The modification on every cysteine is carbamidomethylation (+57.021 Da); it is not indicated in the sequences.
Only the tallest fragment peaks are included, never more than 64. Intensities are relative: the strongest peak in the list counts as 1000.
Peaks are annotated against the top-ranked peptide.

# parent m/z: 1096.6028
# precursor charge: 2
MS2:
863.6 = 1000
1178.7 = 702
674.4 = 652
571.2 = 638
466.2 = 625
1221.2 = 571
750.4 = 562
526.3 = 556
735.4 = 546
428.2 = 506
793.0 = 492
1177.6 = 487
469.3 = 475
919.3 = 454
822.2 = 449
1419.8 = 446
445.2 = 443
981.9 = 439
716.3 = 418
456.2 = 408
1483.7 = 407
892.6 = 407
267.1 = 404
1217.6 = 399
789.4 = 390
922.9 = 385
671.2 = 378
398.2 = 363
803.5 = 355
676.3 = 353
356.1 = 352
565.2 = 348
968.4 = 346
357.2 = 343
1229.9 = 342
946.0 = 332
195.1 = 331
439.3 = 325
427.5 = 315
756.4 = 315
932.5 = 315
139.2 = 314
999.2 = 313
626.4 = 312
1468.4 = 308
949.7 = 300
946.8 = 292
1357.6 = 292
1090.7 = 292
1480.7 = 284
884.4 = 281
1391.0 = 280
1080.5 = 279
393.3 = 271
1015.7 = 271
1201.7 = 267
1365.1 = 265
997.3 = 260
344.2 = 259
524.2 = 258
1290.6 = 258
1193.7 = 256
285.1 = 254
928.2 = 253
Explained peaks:
466.2: y4
565.2: y5 +V
750.4: y7 +GQ
863.6: y8 +L
1090.7: y10 +QV
1177.6: y11 +S
1290.6: y12 +I
1419.8: y13 +E
456.2: b4
1015.7: b9
756.4: b7-17
884.4: b8-18
428.2: a4
674.4: a6
Best match: VQDLFVAEISQVLGQVVGYK
How sure: 0.90
Modifications: none; Molecular formula: C101H162N24O30; Monoisotopic mass: 2191.1889 Da; Precursor error: +1.0 ppm; Matched intensity: 26%; Protein match: 2-keto-4-pentenoate hydratase-like (Tery_1742, Q114S2); Position in protein: 74-93; Organism: Trichodesmium erythraeum; Precursor neutral mass: 2191.191 Da; Order not fixed by the main ion series: V1-L4, F5-A7, Q11-V12, G14-Q15, V17-K20

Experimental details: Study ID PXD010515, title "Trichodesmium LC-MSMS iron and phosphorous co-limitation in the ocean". Sampled organism(s): Trichodesmium erythraeum IMS101. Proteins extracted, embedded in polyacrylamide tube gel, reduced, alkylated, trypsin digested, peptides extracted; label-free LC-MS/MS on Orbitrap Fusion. Sample details: strain: IMS101. Enzyme used for proteolysis: trypsin. Instrument for these spectra: Orbitrap Fusion. Fragment m/z values are accurate only to about 0.5.